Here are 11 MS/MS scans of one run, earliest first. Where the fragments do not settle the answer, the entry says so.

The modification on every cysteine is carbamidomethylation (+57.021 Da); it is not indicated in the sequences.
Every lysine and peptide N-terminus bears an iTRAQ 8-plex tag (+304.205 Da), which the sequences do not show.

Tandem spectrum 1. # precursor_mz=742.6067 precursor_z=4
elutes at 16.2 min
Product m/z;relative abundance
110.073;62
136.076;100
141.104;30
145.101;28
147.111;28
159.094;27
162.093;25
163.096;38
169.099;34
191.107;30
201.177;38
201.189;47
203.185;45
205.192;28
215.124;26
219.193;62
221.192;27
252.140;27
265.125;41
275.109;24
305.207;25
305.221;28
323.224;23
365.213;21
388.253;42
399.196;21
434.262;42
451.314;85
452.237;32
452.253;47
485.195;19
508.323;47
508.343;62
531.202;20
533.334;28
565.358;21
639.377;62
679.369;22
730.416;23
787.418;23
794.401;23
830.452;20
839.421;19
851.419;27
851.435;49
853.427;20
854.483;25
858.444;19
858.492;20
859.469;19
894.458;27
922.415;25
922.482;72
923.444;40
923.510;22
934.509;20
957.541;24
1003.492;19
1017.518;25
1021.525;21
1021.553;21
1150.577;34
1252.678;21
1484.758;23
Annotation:
451.314 → y1 +K
508.343 → y2 +G
639.377 → y3 +M
854.483 → y5 +SQ
452.253 → b1 +M[Oxidation]
679.369 → b3 +LN
794.401 → b4 +D
851.419 → b5 +G
1021.525 → b7 +AV
1150.577 → b8 +E
787.418 → b5-CH4SO
136.076 → Imm-Y
Best candidate: M[Oxidation]LNDGAVEYEDGTPATESQMGK
Confidence: very likely
Alternative assignments: nothing close
Modifications: oxidation on M1

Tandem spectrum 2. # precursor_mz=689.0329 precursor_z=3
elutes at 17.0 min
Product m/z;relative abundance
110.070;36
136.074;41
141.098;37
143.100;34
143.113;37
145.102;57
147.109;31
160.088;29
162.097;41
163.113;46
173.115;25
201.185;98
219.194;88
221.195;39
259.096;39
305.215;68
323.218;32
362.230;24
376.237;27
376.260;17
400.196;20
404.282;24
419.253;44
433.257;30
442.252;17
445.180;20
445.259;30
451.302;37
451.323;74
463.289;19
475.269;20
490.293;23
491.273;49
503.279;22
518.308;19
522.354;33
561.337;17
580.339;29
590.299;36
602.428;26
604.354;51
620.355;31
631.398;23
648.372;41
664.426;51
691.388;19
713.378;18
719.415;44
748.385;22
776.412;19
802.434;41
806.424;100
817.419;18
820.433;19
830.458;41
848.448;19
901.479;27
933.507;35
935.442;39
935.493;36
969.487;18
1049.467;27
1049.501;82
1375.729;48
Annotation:
451.323 → y1 +K
522.354 → y2 +A
664.426 → y4 +AA
561.337 → b4
648.372 → b5 +S
820.433 → b7 +AT
802.434 → b7-H2O
136.074 → Imm-Y
305.215 → cleaved tag
Best candidate: AGAGSATLSM[Oxidation]AYAAAK
Confidence: very likely
Alternative assignments: nothing close
Modifications: oxidation on M10

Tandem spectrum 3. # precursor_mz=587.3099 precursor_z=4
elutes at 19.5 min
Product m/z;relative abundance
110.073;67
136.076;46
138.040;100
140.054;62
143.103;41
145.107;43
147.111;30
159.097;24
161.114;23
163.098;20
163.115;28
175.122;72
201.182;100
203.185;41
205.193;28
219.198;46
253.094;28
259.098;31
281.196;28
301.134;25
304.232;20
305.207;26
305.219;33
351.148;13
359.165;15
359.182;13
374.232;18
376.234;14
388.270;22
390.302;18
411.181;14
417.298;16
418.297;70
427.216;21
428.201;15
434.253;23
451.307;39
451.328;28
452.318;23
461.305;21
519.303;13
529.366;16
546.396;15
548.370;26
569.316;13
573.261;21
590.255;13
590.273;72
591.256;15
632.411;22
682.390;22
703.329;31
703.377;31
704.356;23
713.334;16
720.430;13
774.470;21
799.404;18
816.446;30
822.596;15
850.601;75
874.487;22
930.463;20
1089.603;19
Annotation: none made
Best candidate: not identified

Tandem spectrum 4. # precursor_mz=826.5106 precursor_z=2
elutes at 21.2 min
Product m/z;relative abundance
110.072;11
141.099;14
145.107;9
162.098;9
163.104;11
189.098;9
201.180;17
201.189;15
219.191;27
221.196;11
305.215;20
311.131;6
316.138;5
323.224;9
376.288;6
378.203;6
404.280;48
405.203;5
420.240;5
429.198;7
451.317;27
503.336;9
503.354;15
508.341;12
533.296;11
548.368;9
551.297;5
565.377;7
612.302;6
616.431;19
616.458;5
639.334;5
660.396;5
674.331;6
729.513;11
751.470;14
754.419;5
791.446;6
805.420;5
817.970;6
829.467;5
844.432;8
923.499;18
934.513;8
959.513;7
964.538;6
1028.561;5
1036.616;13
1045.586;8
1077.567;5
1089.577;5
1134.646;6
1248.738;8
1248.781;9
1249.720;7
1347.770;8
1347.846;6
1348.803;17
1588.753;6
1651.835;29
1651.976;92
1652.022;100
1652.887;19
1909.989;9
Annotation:
451.317 → y1 +K
508.341 → y2 +G
751.470 → y5 +SGV
923.499 → y7 +GD
1248.738 → y10 +VLI
404.280 → b1 +V
503.354 → b2 +V
616.431 → b3 +L
729.513 → b4 +I
376.288 → a1
1652.022 → precursor
Best candidate: VVLIGDSGVGK
Confidence: likely
Alternative assignments: VIVLGDSGVGK (long shot)

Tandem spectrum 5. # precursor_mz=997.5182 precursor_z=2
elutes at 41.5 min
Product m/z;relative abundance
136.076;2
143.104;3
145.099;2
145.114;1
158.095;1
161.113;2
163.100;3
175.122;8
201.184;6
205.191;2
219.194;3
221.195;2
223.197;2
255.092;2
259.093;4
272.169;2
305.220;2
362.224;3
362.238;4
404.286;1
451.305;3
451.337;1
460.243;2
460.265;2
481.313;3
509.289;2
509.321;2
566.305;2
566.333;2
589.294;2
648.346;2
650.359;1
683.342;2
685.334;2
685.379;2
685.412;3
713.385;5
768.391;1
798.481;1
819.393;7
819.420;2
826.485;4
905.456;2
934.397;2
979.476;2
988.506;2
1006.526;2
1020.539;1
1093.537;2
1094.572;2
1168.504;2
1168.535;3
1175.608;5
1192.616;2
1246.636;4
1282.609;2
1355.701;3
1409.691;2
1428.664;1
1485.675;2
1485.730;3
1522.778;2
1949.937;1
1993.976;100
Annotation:
175.122 → y1 +R
460.243 → y4 +AVD
589.294 → y5 +E
819.393 → y7 +TE
934.397 → y8 +D
1168.504 → y10 +SF
1428.664 → y12 +FI
1485.675 → y13 +G
362.238 → b1 +G
566.333 → b3 +FG
713.385 → b4 +F
826.485 → b5 +I
1175.608 → b8 +SFD
158.095 → y1-NH3
481.313 → a2
798.481 → a5
988.506 → precursor-H2O++
1993.976 → precursor
Best candidate: GFGFISFDTEEAVDR
Confidence: near certain
Alternative assignments: nothing close
Modifications: only the fixed ones

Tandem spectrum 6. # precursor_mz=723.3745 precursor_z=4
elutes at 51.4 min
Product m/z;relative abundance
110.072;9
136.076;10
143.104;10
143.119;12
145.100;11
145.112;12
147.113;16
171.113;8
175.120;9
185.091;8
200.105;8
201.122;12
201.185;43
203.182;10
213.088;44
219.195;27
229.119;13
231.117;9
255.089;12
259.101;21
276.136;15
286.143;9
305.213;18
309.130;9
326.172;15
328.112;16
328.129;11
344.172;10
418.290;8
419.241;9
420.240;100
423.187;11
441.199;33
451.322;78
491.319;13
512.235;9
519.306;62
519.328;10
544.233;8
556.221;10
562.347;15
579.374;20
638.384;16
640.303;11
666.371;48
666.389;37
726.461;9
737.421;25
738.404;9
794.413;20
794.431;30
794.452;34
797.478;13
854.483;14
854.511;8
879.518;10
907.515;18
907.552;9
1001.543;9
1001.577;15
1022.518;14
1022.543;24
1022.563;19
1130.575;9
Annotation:
451.322 → y1 +K
579.374 → y2 +Q
797.478 → y4 +AF
854.511 → y5 +G
1001.577 → y6 +F
420.240 → b1 +D
519.306 → b2 +V
666.371 → b3 +F
737.421 → b4 +A
794.431 → b5 +G
907.515 → b6 +I
1022.543 → b7 +D
562.347 → y2-NH3
419.241 → y5-NH3++
491.319 → a2
638.384 → a3
879.518 → a6
171.113 → internal-GI
185.091 → internal-DP-CO
201.122 → internal-ID-CO
213.088 → internal-DP
229.119 → internal-ID
276.136 → internal-FQ
326.172 → internal-IDP
328.112 → internal-DPD
441.199 → internal-IDPD
512.235 → internal-PDLDA
305.213 → cleaved tag
Best candidate: DVFAGIDPDLDAQVEFGAFQK
Confidence: near certain
Alternative assignments: nothing close
Modifications: only the fixed ones

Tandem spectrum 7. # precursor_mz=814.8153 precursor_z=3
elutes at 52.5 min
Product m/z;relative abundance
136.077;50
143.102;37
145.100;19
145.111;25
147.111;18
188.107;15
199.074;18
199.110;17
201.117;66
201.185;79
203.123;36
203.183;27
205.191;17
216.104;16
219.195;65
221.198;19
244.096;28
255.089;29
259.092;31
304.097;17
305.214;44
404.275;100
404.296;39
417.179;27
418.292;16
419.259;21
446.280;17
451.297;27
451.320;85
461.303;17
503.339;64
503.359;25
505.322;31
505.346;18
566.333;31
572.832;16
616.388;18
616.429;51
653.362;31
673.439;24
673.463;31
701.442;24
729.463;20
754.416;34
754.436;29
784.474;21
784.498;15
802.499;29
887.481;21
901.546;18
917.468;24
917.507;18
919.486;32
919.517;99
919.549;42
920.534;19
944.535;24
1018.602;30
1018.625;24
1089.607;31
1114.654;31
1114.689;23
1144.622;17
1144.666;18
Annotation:
446.280 → y4
616.388 → y6 +GI
729.463 → y7 +L
944.535 → y9 +NT
1114.654 → y11 +GL
404.275 → b1 +V
505.322 → b2 +T
701.442 → b4 +PV
802.499 → b5 +T
1144.666 → b8 +VNE
784.498 → b5-H2O
305.214 → cleaved tag
Best candidate: VTPVTVNELAGLNTLGISLAR
Confidence: near certain
Alternative assignments: nothing close
Modifications: only the fixed ones

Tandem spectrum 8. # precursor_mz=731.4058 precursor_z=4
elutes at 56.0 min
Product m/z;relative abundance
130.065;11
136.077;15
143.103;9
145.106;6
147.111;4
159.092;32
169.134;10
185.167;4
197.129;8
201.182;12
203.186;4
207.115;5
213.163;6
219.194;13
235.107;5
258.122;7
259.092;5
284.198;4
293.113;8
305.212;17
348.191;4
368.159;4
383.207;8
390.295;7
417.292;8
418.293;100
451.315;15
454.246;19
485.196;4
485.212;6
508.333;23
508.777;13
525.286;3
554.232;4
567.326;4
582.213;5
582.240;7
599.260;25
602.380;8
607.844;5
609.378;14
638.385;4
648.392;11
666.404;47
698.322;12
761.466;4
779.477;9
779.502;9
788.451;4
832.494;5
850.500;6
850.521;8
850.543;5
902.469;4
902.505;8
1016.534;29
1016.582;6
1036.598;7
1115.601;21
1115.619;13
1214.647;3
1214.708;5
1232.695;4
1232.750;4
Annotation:
451.315 → y1 +K
508.333 → y2 +G
609.378 → y3 +T
666.404 → y4 +G
779.502 → y5 +I
850.521 → y6 +A
1036.598 → y7 +W
1232.750 → y9 +PV
418.293 → b1 +I
602.380 → b3 +PS
788.451 → b4 +W
902.505 → b5 +N
1016.534 → b6 +N
1115.619 → b7 +V
648.392 → y4-H2O
761.466 → y5-H2O
1214.708 → y9-H2O
390.295 → a1
197.129 → internal-PV
235.107 → internal-AY
258.122 → internal-WA
293.113 → internal-YE
348.191 → internal-LAY
383.207 → internal-PVW
485.212 → internal-PSWN
567.326 → internal-PVWAI
698.322 → internal-PSWNNV
136.077 → Imm-Y
159.092 → Imm-W
305.212 → cleaved tag
Best candidate: IPSWNNVVLAYEPVWAIGTGK
Confidence: near certain
Alternative assignments: nothing close
Modifications: only the fixed ones

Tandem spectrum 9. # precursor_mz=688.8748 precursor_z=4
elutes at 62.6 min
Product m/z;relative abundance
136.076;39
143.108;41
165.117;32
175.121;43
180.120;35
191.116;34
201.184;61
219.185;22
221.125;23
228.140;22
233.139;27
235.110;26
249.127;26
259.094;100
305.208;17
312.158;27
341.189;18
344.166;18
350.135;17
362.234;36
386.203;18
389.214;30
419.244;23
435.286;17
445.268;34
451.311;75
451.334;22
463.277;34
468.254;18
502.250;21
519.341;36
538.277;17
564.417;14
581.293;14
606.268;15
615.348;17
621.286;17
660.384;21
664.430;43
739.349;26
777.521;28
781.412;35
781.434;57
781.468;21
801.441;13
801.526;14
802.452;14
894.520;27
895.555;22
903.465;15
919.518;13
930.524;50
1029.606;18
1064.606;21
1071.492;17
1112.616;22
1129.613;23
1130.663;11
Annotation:
451.311 → y1 +K
664.430 → y3 +NV
777.521 → y4 +L
362.234 → b1 +G
463.277 → b2 +T
930.524 → b6
1029.606 → b7 +V
445.268 → b2-H2O
1112.616 → b8-H2O
435.286 → a2
Best candidate: GTPQIEVTFEVDANGILNVK
Confidence: very likely
Alternative assignments: nothing close
Modifications: only the fixed ones

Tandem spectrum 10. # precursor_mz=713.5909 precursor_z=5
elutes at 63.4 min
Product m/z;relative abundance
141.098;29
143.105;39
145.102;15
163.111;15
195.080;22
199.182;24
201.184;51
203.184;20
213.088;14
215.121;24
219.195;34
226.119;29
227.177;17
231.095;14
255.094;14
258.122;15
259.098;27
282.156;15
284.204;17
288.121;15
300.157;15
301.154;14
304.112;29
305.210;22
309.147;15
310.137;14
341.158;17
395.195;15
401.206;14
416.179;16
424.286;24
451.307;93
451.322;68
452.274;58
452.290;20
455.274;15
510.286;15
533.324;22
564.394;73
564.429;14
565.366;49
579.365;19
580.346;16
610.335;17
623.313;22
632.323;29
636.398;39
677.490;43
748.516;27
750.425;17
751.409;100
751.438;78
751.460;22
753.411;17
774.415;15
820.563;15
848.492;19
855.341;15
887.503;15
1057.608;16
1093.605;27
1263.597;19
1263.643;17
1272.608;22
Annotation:
451.322 → y1 +K
564.394 → y2 +I
677.490 → y3 +L
748.516 → y4 +A
452.274 → b1 +F
565.366 → b2 +I
636.398 → b3 +A
751.438 → b4 +D
848.492 → b5 +P
1263.643 → b9
424.286 → a1
288.121 → internal-TEG
300.157 → internal-IAD
416.179 → internal-QTEG
305.210 → cleaved tag
Best candidate: FIADPQTEGIILIGEIGGTAEEDAAALIK
Confidence: very likely
Alternative assignments: nothing close
Modifications: only the fixed ones

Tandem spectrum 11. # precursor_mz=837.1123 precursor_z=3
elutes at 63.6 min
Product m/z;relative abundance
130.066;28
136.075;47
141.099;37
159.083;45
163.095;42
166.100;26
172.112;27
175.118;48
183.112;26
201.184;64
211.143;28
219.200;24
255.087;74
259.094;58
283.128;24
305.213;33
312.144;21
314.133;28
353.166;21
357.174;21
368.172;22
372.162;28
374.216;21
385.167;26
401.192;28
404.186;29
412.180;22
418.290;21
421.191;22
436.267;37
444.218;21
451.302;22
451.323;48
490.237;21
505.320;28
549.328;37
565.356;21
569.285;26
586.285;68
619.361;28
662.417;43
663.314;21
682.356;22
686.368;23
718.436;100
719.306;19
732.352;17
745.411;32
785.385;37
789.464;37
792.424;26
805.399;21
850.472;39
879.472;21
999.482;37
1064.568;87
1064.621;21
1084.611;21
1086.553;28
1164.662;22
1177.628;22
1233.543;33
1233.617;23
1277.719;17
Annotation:
175.118 → y1 +R
374.216 → y3 +QA
586.285 → y5 +PD
785.385 → y7 +AQ
999.482 → y9 +DV
549.328 → b2 +ML
662.417 → b3 +I
850.472 → b5 +GM
1064.568 → b7 +VD
412.180 → internal-AQPD
305.213 → cleaved tag
Best candidate: MLIGMVDVIFSDVAQPDQAR
Confidence: very likely
Alternative assignments: nothing close
Modifications: only the fixed ones

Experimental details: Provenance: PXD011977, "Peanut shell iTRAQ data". The material is from Arachis hypogaea. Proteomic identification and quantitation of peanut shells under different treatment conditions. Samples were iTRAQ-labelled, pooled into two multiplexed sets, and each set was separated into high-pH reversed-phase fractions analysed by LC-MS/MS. Protease for the digest: trypsin. For these measurements the instrument was TripleTOF 5600.